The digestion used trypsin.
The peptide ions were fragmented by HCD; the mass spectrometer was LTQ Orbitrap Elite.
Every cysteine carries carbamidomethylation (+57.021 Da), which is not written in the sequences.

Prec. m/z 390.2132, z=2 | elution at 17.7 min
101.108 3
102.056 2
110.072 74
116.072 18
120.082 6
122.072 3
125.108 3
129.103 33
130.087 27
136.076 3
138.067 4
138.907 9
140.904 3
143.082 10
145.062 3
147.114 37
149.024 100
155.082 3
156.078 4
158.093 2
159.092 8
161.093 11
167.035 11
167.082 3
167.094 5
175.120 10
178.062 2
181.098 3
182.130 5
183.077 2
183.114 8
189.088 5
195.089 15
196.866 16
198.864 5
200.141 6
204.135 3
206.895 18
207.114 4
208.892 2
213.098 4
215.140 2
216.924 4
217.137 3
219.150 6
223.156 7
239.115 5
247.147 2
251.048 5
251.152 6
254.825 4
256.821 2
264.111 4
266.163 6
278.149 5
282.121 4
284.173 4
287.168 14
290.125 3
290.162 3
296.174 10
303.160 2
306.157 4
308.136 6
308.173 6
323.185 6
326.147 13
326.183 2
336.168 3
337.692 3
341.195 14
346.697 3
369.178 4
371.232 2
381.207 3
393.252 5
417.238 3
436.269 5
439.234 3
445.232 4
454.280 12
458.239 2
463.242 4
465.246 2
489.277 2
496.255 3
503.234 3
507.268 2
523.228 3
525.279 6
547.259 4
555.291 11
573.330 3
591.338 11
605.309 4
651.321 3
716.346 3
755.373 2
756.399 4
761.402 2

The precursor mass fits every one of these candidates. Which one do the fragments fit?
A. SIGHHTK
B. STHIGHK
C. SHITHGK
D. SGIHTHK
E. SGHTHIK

B = STHIGHK. Matched b and y ions: 2 for A, 11 for B, 5 for C, 5 for D and 4 for E.

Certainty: secure, 99%
Interpreted peaks: 110.07 = immonium H, 147.11 = y1, 129.10 = y1-H2O, 130.09 = y1-NH3, 341.20 = y3, 326.15 = b3, 454.28 = y4, 161.09 = a2, 591.34 = y5, 296.17 = y5++, 308.17 = int. HIG, 308.14 = b3-H2O, 266.16 = y2-H2O, 323.19 = y3-H2O, 189.09 = b2, 436.27 = y4-H2O, 284.17 = y2, 445.23 = int. HIGH, 101.11 = immonium K, 337.69 = y6-H2O++, 496.26 = b5, 381.21 = precursor-H2O++, 346.70 = y6++, 439.23 = b4